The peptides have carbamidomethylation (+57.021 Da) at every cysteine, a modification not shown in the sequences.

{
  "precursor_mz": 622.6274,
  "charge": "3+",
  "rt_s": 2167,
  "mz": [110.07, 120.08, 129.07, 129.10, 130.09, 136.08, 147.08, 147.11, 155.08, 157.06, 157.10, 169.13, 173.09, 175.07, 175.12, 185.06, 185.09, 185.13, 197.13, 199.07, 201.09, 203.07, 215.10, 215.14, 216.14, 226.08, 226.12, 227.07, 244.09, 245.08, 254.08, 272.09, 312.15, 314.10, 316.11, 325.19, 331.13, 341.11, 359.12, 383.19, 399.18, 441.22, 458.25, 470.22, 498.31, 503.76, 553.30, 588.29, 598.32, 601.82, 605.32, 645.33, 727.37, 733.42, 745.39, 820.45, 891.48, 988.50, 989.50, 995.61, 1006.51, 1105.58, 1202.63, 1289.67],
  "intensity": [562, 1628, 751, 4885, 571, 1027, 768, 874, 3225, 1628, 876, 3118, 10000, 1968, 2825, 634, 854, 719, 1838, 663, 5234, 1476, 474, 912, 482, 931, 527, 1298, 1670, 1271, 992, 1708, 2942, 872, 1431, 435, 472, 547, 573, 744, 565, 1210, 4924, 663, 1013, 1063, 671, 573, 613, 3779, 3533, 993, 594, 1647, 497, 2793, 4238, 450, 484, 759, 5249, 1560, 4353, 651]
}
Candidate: AEDSSSSPVDASKFPWR
Conf.: near certain, 99%
Mods: none
Chemical formula: C81H120N22O29
Mass error: +0.7 ppm
Matched intensity: 75%
Backbone bonds with an ion: 12 of 16
Precursor neutral mass: 1864.860 Da
Stretches of unproven order: A1-E2, P15-W16
Identified fragments:
* 120.08 = imm(F)
* 147.08 = int(SS-CO)
* 157.06 = int(SS-H2O)
* 157.10 = int(SP-CO)
* 169.13 = int(PV-CO)
* 173.09 = a2
* 175.07 = int(SS)
* 175.12 = y1
* 185.06 = int(DS-H2O)
* 185.09 = int(SP)
* 197.13 = int(PV)
* 201.09 = b2
* 203.07 = int(DS)
* 215.10 = int(VD)
* 216.14 = int(SK)
* 227.07 = int(ED-H2O)
* 245.08 = int(ED)
* 312.15 = int(PVD)
* 316.11 = b3
* 383.19 = int(PVDA)
* 441.22 = y3-NH3
* 458.25 = y3
* 470.22 = int(PVDAS)
* 503.76 = y8(2+)
* 553.30 = y9(2+)
* 588.29 = y4-NH3
* 598.32 = int(PVDASK)
* 601.82 = y10(2+)
* 605.32 = y4
* 645.33 = y11(2+)
* 733.42 = y5
* 820.45 = y6
* 891.48 = y7
* 988.50 = y8-H2O
* 989.50 = y8-H2O isotope
* 1006.51 = y8
* 1105.58 = y9
* 1202.63 = y10
* 1289.67 = y11

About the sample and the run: Frag. method: HCD. These are synthetic peptides, not a digest.